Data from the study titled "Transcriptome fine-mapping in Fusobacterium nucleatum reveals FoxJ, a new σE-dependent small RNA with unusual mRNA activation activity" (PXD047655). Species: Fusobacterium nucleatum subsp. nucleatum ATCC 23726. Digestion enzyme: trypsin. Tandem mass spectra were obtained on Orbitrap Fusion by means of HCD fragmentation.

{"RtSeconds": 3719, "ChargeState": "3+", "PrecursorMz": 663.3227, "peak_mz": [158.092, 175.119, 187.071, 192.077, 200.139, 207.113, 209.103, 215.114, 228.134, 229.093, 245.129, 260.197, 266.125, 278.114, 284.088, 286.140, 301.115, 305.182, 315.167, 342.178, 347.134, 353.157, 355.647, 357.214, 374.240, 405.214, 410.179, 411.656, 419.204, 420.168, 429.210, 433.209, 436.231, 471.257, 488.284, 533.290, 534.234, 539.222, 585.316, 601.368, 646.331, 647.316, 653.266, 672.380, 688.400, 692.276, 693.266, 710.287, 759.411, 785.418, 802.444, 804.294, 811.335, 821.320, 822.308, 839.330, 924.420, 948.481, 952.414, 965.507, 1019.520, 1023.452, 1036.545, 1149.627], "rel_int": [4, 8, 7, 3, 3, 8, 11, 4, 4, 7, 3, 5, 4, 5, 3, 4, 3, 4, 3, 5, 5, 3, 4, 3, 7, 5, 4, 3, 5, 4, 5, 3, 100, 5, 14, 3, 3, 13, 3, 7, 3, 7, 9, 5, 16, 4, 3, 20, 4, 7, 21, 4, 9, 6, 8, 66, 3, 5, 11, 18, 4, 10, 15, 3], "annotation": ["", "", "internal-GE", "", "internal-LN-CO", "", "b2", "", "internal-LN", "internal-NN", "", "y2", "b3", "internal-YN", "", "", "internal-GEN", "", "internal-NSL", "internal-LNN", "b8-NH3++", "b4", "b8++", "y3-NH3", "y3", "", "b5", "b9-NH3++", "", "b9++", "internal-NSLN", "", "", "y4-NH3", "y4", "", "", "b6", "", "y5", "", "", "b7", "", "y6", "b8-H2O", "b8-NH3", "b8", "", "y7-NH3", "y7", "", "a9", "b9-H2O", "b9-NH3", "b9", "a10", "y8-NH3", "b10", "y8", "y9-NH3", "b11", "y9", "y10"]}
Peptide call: AHGSGENGEIAYNSLNNIK
Confidence: very high
PTMs: none; Calculated monoisotopic mass: 1986.9395 Da; Error: +3.4 ppm; Intensity explained: 67%; Bonds covered: 16 of 18; Protein match: DegT/DnrJ/EryC1/StrS aminotransferase family protein (degT, D5RFH1); Position in protein: 220-238; Measured neutral mass: 1986.946 Da; Residues whose order the peaks leave open: A1-H2, I18-K19